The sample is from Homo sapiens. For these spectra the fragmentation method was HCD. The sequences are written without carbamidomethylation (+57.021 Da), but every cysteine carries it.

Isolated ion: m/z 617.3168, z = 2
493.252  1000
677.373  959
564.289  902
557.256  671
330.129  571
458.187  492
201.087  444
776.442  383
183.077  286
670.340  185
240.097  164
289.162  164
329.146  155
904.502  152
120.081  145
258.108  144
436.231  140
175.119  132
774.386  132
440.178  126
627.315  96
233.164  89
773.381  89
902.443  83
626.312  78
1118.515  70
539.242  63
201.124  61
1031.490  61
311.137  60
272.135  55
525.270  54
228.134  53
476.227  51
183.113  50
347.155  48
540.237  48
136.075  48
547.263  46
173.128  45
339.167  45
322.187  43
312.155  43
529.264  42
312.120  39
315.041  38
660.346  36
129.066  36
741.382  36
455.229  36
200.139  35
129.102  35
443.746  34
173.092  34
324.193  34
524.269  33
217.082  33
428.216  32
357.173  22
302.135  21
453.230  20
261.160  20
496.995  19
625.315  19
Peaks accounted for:
m/z 120.081: F immonium
m/z 129.066: AG internal
m/z 173.092: a2
m/z 175.119: y1
m/z 183.077: b2-H2O
m/z 200.139: QV-CO internal
m/z 201.087: b2
m/z 228.134: QV internal
m/z 240.097: EQ-H2O internal
m/z 258.108: EQ internal
m/z 272.135: y2-NH3
m/z 289.162: y2
m/z 302.135: a3
m/z 311.137: AEQ-H2O internal
m/z 312.120: b3-H2O
m/z 329.146: AEQ internal
m/z 330.129: b3
m/z 428.216: AEQV internal
m/z 436.231: y3
m/z 440.178: b4-H2O
m/z 458.187: b4
m/z 476.227: y4-NH3
m/z 493.252: y4
m/z 529.264: a5
m/z 539.242: b5-H2O
m/z 547.263: y5-NH3
m/z 557.256: b5
m/z 564.289: y5
m/z 660.346: y6-NH3
m/z 670.340: b6
m/z 677.373: y6
m/z 741.382: b7
m/z 776.442: y7
m/z 904.502: y8
ID: [+42.0106]-SAEQVIAGFNR 99%
Modifications: acetylation on the N-terminus; Protein's organism: Homo sapiens